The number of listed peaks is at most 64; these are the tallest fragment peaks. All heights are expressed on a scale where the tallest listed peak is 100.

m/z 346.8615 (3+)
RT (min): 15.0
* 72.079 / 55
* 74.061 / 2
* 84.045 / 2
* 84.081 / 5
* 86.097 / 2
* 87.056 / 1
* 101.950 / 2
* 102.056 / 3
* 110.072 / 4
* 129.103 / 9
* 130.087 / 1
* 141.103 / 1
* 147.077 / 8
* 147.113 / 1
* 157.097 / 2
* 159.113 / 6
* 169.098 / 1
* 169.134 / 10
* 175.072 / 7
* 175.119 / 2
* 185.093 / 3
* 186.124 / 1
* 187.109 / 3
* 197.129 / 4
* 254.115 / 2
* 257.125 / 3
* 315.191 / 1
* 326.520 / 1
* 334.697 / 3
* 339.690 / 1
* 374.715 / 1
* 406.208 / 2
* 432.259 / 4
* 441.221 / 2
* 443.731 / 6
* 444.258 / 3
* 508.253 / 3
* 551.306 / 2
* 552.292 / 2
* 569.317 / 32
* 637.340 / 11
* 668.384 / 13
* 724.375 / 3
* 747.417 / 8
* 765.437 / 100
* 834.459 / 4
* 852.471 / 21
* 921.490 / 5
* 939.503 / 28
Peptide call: VSSPVHREK
Match confidence: 0.99
Bonds covered: 7 of 8
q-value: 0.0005
Neutral mass: 1037.563 Da
Residues the ladder does not order: R7-E8
Fragment annotation: 74.061 -> y1²⁺; 84.045 -> Imm-E-H2O; 84.081 -> Imm-K-NH3; 102.056 -> Imm-E; 110.072 -> Imm-H; 129.103 -> y1-H2O; 130.087 -> y1-NH3; 147.077 -> int SS-CO; 147.113 -> y1; 157.097 -> int SP-CO; 159.113 -> a2; 169.098 -> b2-H2O; 169.134 -> int PV-CO; 175.072 -> int SS; 185.093 -> int SP; 187.109 -> b2; 197.129 -> int PV; 334.697 -> y5²⁺; 432.259 -> y3; 551.306 -> y4-H2O; 552.292 -> y4-NH3; 569.317 -> y4; 668.384 -> y5; 765.437 -> y6; 834.459 -> y7-H2O; 852.471 -> y7; 921.490 -> y8-H2O; 939.503 -> y8

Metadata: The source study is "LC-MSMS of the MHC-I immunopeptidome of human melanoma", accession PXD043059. The sample was taken from Homo sapiens. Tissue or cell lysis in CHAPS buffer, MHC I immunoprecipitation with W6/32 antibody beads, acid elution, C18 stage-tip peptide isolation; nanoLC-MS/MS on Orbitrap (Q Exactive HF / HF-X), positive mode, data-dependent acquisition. Sample conditions: extract: MHC class I immunoprecipitated peptides. Proteolytic digestion was not part of the sample preparation.